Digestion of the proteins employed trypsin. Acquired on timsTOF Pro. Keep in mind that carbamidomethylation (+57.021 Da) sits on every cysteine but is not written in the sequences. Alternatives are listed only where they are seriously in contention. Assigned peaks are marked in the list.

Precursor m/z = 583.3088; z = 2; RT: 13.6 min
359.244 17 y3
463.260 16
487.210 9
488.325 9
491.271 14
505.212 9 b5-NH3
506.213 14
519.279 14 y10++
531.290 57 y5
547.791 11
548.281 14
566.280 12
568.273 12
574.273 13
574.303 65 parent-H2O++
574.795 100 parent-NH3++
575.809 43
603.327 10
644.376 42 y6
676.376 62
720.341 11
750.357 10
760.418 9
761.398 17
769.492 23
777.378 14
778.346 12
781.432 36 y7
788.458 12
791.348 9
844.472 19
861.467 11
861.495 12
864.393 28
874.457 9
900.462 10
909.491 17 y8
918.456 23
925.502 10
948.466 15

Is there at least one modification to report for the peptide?
No, none.

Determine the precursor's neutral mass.
That works out to 1164.603 Da: (m/z − 1.00728) × 2.

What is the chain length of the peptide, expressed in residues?
Residues: 11.

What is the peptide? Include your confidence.
QGAQHIGDALR (0.85); or QGAQHLGDALR (0.15)
Leucine and isoleucine cannot be told apart here.

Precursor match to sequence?
Theory gives m/z 583.3073; the error is then +2.6 ppm.